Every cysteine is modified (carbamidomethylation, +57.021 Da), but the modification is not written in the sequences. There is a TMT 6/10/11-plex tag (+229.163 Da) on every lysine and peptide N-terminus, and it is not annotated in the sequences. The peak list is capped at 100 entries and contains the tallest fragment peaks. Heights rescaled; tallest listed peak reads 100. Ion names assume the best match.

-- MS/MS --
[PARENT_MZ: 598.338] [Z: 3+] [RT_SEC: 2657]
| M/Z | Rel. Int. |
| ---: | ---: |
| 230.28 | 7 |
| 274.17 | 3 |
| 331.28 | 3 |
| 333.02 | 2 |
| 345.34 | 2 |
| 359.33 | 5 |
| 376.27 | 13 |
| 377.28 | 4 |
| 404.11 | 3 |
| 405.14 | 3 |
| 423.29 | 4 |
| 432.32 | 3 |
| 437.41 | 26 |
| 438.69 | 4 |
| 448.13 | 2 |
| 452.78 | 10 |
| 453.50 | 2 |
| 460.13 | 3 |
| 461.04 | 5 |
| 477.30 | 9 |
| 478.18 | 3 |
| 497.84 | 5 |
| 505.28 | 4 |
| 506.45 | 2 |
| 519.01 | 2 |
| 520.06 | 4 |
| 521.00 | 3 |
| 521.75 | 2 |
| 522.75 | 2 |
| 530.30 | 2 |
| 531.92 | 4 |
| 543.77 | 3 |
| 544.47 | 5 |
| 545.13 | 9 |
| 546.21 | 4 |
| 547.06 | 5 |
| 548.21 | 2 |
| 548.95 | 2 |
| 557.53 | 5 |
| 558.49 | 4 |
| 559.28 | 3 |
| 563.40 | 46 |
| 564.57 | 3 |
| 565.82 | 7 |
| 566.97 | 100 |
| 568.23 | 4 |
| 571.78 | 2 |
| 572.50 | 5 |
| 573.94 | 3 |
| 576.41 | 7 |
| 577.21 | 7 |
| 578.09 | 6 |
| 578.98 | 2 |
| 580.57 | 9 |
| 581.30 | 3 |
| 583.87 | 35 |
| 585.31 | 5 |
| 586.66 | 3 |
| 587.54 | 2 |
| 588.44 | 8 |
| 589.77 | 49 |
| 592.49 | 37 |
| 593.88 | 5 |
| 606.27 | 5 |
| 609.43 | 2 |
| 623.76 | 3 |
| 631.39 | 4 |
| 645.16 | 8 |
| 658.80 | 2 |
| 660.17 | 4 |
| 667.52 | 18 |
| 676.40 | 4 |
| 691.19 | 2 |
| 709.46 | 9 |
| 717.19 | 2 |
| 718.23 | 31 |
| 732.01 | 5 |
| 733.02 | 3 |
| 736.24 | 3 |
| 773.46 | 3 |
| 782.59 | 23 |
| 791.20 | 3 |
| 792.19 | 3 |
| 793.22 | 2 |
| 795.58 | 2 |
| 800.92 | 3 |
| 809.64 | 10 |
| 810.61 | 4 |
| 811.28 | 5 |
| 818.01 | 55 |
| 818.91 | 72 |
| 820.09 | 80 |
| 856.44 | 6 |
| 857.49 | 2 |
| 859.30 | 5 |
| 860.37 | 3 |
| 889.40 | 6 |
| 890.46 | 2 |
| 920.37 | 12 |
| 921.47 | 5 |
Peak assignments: 376.27 = y1 +K; 477.30 = y2 +T; 576.41 = y3 +V; 920.37 = y6 +PSC; 566.97 = y8(2+) +GR; 667.52 = y10(2+) +SL; 718.23 = y11(2+) +T; 437.41 = b6(2+); 709.46 = b11(2+); 592.49 = p-H2O(3+); 377.28 = y1+i; 478.18 = y2+i; 921.47 = y6+i
Candidates, best first:
1) ETSLGRPSCVTK, 99%
Intensity explained: 29%
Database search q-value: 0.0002
Source protein: Transmembrane protein 94 (Tmem94, Q7TSH8)
Residues: 670-681
Residues the ladder does not order: S3-L4, G5-R6, P7-C9

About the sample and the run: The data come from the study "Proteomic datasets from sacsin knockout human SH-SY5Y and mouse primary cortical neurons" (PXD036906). Species of origin: Mus musculus. Proteolytic enzyme: trypsin. Which fragmentation method? CID. Fragments were measured at unit resolution, so match them within 0.5 m/z.